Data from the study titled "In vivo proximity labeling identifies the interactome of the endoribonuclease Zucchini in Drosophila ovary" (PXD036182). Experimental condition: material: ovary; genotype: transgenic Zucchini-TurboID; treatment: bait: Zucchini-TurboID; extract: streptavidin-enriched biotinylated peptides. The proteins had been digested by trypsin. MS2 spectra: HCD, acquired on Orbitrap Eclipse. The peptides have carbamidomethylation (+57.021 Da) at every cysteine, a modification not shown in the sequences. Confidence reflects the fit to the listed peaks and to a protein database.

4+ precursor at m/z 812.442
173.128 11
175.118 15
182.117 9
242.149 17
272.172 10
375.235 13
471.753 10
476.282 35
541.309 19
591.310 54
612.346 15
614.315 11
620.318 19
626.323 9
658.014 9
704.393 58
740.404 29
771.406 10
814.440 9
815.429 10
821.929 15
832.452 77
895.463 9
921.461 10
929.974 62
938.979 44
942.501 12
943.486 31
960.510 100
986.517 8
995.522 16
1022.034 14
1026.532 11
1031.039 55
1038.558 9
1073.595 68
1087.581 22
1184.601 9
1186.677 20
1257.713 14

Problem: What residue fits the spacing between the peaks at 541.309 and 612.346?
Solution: They sit 71.037 apart, and that matches alanine (A) (residue mass 71.037).

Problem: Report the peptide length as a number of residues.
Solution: A total of 31 residues.

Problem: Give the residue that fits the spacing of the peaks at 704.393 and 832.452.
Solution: The two peaks differ by 128.059; this matches glutamine (Q), residue mass 128.059.

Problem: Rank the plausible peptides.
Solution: GRDVIAQAQSGTGKTATFSIAILQQIDTSIR
Probability correct: 99%

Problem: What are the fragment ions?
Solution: y(1)+ at 175.118, int(LQ) at 242.149, y(3)+ at 375.235, y(8)-H2O++ at 471.753, y(4)+ at 476.282, b(5)+ at 541.309, y(5)+ at 591.310, b(6)+ at 612.346, b(19)+++ at 626.323, y(6)+ at 704.393, b(7)+ at 740.404, b(16)++ at 771.406, y(7)-H2O+ at 814.440, y(7)-NH3+ at 815.429, b(17)++ at 821.929, y(7)+ at 832.452, b(18)++ at 895.463, b(19)-H2O++ at 929.974, b(19)++ at 938.979, y(8)-H2O+ at 942.501, y(8)-NH3+ at 943.486, y(8)+ at 960.510, b(20)-H2O++ at 986.517, b(20)++ at 995.522, b(21)-H2O++ at 1022.034, b(10)+ at 1026.532, b(21)++ at 1031.039, y(9)+ at 1073.595, b(22)++ at 1087.581, b(12)+ at 1184.601, y(10)+ at 1186.677, y(11)+ at 1257.713

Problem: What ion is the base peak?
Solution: m/z 960.510 is identified as y(8)+, representing the last 8 residues (QQIDTSIR), charge 1+.

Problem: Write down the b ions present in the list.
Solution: b5, b6, b7, b10, b12, b16, b17, b18, b19, b20, b21 and b22.